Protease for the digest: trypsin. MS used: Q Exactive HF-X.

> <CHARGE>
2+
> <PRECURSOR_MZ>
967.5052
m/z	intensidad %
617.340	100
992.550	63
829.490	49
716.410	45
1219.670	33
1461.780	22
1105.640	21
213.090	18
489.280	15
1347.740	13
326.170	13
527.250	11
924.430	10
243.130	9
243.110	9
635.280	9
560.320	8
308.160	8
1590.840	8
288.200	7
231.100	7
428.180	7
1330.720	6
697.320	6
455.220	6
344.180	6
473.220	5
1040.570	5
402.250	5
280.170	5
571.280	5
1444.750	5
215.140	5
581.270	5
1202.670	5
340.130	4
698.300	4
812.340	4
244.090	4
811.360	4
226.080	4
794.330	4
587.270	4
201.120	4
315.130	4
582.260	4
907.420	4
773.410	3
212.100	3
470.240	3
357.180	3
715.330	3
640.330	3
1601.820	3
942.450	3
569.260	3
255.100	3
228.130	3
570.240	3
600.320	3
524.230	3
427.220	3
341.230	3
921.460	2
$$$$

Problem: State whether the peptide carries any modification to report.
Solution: No modifications to list.

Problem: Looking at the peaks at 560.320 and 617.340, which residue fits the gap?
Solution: Delta = 57.020; match: glycine (G) (residue mass 57.021).

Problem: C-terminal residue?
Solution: R, arginine.

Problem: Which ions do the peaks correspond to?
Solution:
617.340 → y6
992.550 → y9
829.490 → y8
716.410 → y7
1219.670 → y11
1461.780 → y13
1105.640 → y10
213.090 → b2-H2O
489.280 → y4
1347.740 → y12
326.170 → b3-H2O
924.430 → b8-H2O
243.110 → int(NQ)
560.320 → y5
1590.840 → y14
288.200 → y2
231.100 → b2
1330.720 → y12-NH3
697.320 → b6-H2O
455.220 → b4-H2O
344.180 → b3
473.220 → b4
402.250 → y3
1444.750 → y13-NH3
215.140 → int(TL)
1202.670 → y11-NH3
698.300 → b6-NH3
812.340 → b7-NH3
811.360 → b7-H2O
587.270 → b5
470.240 → int(NQNL)
357.180 → int(LEN)
715.330 → b6
942.450 → b8
569.260 → b5-H2O
570.240 → b5-NH3
600.320 → y6-NH3

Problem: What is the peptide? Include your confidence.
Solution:
  ETLENQNLYLVGASNIR [secure]

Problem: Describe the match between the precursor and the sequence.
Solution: The deviation from the calculated m/z of 967.5025 is +2.8 ppm.